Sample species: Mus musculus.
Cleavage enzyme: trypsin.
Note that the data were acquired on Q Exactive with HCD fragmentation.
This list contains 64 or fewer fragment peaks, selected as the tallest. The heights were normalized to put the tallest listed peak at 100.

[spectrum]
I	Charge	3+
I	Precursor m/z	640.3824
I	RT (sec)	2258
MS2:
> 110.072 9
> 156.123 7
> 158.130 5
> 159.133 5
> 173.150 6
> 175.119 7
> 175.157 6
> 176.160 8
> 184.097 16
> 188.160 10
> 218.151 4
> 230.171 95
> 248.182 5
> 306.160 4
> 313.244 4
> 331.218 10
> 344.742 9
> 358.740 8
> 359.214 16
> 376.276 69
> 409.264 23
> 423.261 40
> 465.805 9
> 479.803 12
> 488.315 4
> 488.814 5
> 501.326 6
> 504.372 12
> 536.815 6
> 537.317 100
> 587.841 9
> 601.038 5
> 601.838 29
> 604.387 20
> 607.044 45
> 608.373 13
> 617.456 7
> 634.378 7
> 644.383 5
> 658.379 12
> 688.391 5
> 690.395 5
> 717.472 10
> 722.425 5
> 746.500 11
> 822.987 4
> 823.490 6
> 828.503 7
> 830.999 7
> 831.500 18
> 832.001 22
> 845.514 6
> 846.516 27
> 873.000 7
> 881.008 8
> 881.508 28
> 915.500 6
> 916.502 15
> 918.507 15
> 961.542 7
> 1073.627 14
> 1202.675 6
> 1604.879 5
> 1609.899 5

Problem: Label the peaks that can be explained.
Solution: intact tag (230.171); a1 (331.218); b2++ (358.740); b1 (359.214); y1 (376.276); b3++ (423.261); b4++ (479.803); b5++ (537.317); b6++ (601.838); y2 (604.387); p-H2O+++ (634.378); b7++ (658.379); y3 (717.472); y4-H2O (828.503); b3 (845.514); y4 (846.516); y5 (961.542); b5 (1073.627); b6 (1202.675)

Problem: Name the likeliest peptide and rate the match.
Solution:
#1 [+229.1629]-EK[+229.1629]ELDELK[+100.0160]K[+229.1629]	0.90

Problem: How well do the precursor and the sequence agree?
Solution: By calculation the m/z is 640.3817, which means an error of +1.2 ppm.

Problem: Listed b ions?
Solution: b1, b2, b3, b4, b5, b6 and b7.

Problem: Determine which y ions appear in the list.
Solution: y1, y2, y3, y4 and y5.

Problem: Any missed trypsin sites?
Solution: 1 found, after K2.